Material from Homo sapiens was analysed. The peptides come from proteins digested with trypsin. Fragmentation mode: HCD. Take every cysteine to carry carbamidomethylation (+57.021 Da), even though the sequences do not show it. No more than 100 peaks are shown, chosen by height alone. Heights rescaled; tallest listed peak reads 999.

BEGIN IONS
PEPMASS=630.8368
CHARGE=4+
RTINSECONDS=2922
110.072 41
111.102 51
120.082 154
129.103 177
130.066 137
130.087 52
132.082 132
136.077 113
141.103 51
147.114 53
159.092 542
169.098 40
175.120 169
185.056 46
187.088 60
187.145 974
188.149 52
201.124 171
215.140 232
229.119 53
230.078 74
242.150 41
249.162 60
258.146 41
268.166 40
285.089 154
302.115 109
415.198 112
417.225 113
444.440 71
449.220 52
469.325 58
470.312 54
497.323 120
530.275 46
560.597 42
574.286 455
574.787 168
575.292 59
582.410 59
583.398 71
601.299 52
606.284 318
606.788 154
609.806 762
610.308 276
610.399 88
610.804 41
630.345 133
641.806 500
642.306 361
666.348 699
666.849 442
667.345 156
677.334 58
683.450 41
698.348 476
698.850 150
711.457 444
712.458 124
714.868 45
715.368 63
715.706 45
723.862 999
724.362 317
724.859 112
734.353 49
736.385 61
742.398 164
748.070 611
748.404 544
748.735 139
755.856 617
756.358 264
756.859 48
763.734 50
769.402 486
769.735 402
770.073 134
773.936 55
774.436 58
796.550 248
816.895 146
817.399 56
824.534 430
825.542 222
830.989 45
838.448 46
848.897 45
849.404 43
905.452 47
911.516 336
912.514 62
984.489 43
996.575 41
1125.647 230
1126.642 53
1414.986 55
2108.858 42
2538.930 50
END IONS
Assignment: TLVRLQLWDIAGQERFGNM(+15.99)TR
Est. probability: 0.99
Modified residues: oxidation on M19 | Elemental formula: C110H178N34O32S | Theoretical neutral mass: 2519.3067 Da | Precursor mass error: +4.5 ppm | Intensity explained: 74% | Neutral mass: 2519.318 Da | Order not shown by the fragments: T1-L2, G12-E14, R15-T20
Peak identities: imm F (120.082), imm W (159.092), y1 (175.120), a2 (187.145), a2 isotope (188.149), internal DI-CO (201.124), b2 (215.140), internal DI (229.119), internal LQ (242.150), internal WD (302.115), internal LWD (415.198), y7-CH4SO 2+ (417.225), y7 2+ (449.220), b4 (470.312), internal VRLQ (497.323), y5-CH4SO (530.275), y10-CH4SO 2+ (574.286), y10-CH4SO 2+ isotope (574.787), y10-CH4SO 2+ 2nd isotope (575.292), b5 (583.398), y10 2+ (606.284), y10 2+ isotope (606.788), y11-CH4SO 2+ (609.806), y11-CH4SO 2+ isotope (610.308), y11-CH4SO 2+ 2nd isotope (610.804), y11 2+ (641.806), y11 2+ isotope (642.306), y12-CH4SO 2+ (666.348), y12-CH4SO 2+ isotope (666.849), y12-CH4SO 2+ 2nd isotope (667.345), y12 2+ (698.348), y12 2+ isotope (698.850), b6 (711.457), b6 isotope (712.458), y13-CH4SO 2+ (723.862), y13-CH4SO 2+ isotope (724.362), y13-CH4SO 2+ 2nd isotope (724.859), y18 3+ (736.385), y13 2+ (755.856), y13 2+ isotope (756.358), y13 2+ 2nd isotope (756.859), y19 3+ (769.402), y19 3+ isotope (769.735), y19 3+ 2nd isotope (770.073), a7 (796.550), b7 (824.534), b7 isotope (825.542), y14 2+ (848.897), y14 2+ isotope (849.404), y15 2+ (905.452), b9 (1125.647), b9 isotope (1126.642)